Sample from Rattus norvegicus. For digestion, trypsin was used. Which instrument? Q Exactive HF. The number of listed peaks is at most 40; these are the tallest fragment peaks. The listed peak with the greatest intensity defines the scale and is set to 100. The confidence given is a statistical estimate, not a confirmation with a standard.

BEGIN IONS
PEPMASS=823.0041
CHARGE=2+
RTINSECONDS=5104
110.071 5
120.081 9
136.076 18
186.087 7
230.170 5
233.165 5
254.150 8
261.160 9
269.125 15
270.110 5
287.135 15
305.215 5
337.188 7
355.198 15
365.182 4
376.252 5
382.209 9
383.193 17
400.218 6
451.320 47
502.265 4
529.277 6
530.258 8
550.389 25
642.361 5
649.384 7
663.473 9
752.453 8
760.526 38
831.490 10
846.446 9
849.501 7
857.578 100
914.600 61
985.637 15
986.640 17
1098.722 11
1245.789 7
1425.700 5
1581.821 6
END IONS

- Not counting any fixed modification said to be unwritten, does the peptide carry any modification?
  Yes, report a TMTpro tag on K13.

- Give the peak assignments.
  451.320: y1 | 550.389: y2 | 663.473: y3 | 760.526: y4 | 857.578: y5 | 914.600: y6 | 985.637: y7 | 1098.722: y8 | 1245.789: y9 | 186.087: b2 | 287.135: b3 | 400.218: b4 | 269.125: b3-H2O | 270.110: b3-NH3 | 382.209: b4-H2O | 383.193: b4-NH3 | 529.277: b5-H2O | 530.258: b5-NH3 | 642.361: b6-H2O | 233.165: int IF-CO | 261.160: int IF | 120.081: immonium F | 305.215: cleaved tag | 986.640: y7 M+1

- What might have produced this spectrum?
  QGTIFLAGPPLVK[TMTpro]
Reliability: almost certain

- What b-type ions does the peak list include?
  b2, b3 and b4.